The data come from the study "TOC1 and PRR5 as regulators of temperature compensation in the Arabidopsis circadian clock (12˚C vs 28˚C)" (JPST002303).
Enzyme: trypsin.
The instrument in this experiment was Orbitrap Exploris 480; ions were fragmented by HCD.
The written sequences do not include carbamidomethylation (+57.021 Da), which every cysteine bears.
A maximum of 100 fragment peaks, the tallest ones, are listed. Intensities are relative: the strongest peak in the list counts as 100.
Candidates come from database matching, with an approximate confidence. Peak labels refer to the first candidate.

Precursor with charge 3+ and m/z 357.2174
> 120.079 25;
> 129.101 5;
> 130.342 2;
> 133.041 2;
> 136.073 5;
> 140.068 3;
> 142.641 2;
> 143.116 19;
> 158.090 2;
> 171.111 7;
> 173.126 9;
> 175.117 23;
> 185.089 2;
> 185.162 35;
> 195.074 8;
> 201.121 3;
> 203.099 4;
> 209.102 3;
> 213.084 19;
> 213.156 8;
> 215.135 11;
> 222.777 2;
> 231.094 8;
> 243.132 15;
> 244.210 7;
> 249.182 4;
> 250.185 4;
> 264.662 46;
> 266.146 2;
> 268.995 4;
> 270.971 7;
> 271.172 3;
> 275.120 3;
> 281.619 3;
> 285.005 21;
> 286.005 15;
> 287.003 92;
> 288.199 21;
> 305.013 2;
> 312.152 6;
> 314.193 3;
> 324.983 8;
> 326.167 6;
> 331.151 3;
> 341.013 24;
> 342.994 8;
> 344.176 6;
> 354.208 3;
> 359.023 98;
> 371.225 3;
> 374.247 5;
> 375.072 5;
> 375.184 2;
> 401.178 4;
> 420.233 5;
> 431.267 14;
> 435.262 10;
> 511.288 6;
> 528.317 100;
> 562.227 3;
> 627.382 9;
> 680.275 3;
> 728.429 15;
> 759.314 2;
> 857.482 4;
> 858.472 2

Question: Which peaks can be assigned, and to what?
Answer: y1 +R 175.117, y3 +AK 374.247, y4 +G 431.267, y5 +P 528.317, y5++ 264.662, y6 +V 627.382, y6++ 314.193, y7 +T 728.429, y8 +E 857.482, b2 +VL 213.156, y1-NH3 158.090, y5-NH3 511.288, y8-H2O++ 420.233, a2 185.162, internal LET-H2O 326.167, internal LET 344.176, internal PGAK 354.208

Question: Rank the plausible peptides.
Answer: VLETVPGAKR (almost certain)

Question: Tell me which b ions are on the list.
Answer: b2.

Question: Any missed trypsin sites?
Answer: Missed cleavages: 1; C-terminal to K9.